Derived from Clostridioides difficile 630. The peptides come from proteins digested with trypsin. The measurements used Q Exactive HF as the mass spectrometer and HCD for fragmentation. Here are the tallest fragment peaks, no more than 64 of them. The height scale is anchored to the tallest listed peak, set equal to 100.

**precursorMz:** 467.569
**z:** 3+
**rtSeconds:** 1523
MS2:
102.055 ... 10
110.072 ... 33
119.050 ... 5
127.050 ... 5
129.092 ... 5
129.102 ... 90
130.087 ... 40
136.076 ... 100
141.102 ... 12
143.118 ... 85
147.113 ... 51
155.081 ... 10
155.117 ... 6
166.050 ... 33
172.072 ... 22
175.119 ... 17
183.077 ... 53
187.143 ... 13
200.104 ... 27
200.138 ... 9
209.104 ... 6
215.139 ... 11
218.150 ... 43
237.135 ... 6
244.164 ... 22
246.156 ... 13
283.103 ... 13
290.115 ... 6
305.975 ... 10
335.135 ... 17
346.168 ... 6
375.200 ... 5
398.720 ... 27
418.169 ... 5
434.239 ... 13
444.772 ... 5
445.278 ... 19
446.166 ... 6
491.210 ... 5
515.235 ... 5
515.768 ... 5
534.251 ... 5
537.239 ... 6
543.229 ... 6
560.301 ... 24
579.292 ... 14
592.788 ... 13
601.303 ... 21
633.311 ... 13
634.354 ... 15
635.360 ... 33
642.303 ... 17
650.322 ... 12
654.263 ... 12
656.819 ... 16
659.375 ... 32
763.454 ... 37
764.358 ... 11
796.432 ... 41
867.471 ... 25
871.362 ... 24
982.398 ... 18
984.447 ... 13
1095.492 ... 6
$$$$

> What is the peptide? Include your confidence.
AQGNYAHVDNIAK (99%)

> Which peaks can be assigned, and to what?
immonium H 110.072, y1-H2O 129.102, y1-NH3 130.087, immonium Y 136.076, y1 147.113, int GN 172.072, b2-NH3 183.077, b2 200.104, int AH 209.104, y2 218.150, int HV 237.135, int GNY 335.135, y7++ 398.720, y8++ 434.239, y4 445.278, y9++ 515.768, y5 560.301, y11-NH3++ 592.788, y11++ 601.303, y12-NH3++ 656.819, y6 659.375, y7 796.432, y8 867.471

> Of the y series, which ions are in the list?
y1, y2, y4, y5, y6, y7, y8, y9 and y11.